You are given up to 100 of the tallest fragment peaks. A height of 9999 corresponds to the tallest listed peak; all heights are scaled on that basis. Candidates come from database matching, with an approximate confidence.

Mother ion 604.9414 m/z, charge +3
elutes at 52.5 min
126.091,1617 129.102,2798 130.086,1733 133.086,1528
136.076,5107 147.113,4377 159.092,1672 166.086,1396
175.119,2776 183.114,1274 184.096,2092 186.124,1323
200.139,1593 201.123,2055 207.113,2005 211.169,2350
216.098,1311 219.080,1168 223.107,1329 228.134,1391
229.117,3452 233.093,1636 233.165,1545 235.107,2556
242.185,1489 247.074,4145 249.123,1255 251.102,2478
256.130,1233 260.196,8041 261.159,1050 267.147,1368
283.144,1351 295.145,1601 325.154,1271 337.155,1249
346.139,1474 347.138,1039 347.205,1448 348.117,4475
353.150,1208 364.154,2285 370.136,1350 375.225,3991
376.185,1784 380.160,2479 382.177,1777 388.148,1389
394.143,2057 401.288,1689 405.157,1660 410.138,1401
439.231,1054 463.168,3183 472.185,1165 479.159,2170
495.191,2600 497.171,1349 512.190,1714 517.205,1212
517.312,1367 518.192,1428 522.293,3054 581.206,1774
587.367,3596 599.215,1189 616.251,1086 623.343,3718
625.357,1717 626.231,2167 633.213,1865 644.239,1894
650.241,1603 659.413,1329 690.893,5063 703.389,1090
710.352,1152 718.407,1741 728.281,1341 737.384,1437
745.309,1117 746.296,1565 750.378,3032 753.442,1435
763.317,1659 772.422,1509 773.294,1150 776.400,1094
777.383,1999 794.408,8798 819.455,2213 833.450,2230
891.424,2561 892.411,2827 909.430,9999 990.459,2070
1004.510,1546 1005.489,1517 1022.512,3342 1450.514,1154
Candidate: MDYSFFLDGNTFDLK
P(correct): 99%
Molecular formula: C84H117N17O26S | Calculated mass: 1811.8076 Da | Mass error: -2.9 ppm | Protein: Larval serum protein 1 beta chain (Lsp1beta, P11996) | Species: Drosophila melanogaster | Neutral mass: 1811.802 Da | Residues the ladder does not order: M1-D2
Marked peaks:
y1-H2O 129.102
y1-NH3 130.086
Imm-Y 136.076
y1 147.113
a2 219.080
y2-H2O 242.185
b2 247.074
y2 260.196
y3 375.225
internal FLD 376.185
internal SFF 382.177
internal DGNT 388.148
b3 410.138
b4-H2O 479.159
b4 497.171
y4 522.293
y5 623.343
b5-H2O 626.231
b5 644.239
y6 737.384
b6-H2O 773.294
y7-H2O 776.400
y7-NH3 777.383
y7 794.408
y8-H2O 891.424
y8-NH3 892.411
y8 909.430
y9-H2O 1004.510
y9-NH3 1005.489
y9 1022.512

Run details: The sample was taken from Drosophila melanogaster. Digestion protease: trypsin. Spectra were acquired by HCD fragmentation; the instrument was Q Exactive.